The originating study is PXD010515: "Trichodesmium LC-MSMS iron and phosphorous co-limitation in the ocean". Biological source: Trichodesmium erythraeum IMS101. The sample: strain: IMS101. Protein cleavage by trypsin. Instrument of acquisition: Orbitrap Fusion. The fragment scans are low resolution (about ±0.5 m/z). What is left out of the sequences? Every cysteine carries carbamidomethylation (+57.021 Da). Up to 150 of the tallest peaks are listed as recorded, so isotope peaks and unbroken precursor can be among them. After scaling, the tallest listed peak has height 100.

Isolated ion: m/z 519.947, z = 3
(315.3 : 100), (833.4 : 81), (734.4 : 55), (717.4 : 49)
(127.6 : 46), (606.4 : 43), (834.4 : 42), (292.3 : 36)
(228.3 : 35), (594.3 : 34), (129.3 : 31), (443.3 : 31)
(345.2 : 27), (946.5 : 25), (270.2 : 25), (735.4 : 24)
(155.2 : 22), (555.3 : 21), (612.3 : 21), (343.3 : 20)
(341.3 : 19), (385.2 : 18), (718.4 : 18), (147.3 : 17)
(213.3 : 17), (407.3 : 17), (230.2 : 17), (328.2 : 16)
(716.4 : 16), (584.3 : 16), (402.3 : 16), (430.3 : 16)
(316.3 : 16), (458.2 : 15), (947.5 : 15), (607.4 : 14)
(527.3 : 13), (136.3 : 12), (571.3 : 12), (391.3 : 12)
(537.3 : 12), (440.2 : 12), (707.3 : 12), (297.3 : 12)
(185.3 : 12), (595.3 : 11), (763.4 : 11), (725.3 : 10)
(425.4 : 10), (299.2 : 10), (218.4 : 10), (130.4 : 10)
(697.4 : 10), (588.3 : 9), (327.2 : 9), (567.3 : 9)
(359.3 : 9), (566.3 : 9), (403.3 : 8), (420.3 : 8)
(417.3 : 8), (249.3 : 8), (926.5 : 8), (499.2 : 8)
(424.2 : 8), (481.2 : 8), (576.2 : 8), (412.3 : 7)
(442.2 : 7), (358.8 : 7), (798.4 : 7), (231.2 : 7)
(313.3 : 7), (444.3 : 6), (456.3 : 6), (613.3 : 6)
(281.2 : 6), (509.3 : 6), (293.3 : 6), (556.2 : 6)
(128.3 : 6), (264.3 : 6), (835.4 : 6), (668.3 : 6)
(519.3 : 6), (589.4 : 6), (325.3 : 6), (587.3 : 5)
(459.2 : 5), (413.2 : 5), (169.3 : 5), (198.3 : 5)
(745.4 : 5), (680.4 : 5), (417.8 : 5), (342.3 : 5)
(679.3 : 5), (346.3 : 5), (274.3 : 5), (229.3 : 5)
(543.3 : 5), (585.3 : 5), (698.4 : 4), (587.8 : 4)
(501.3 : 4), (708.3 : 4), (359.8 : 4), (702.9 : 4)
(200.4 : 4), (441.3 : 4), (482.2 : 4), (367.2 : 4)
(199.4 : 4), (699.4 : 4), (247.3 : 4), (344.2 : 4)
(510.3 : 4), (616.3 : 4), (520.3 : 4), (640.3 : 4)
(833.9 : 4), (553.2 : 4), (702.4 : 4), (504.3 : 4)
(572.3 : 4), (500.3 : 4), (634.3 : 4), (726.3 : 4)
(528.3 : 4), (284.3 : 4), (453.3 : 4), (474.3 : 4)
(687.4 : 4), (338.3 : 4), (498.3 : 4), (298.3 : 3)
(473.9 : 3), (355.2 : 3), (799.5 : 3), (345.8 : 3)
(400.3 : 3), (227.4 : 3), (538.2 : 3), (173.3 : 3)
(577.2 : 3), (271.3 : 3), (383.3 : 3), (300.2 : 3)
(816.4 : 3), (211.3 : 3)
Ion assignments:
  147.3 y1
  315.3 y3
  443.3 y4
  606.4 y5
  734.4 y6
  833.4 y7
  417.3 y7^2
  946.5 y8
  155.2 b2
  270.2 b3
  385.2 b4
  442.2 b5
  499.2 b6
  612.3 b7
  725.3 b8
  425.4 y4-H2O
  588.3 y5-H2O
  716.4 y6-H2O
  136.3 imm. Y
  444.3 y4 iso1
  607.4 y5 iso1
  613.3 b7 iso1
  726.3 b8 iso1
  735.4 y6 iso1
  947.5 y8 iso1
Rank 1: GPDDGGLIVQYKPAK
Match confidence: 0.99
Molecular formula: C70H112N18O22 | Calculated monoisotopic mass: 1556.8199 Da | Matched intensity: 34% | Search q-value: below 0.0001 | From protein: Carbohydrate-selective porin OprB (Tery_4466, Q10WC1) | Taxon: Trichodesmium erythraeum | Precursor neutral mass: 1556.819 Da | Stretches of unproven order: G1-P2, P13-A14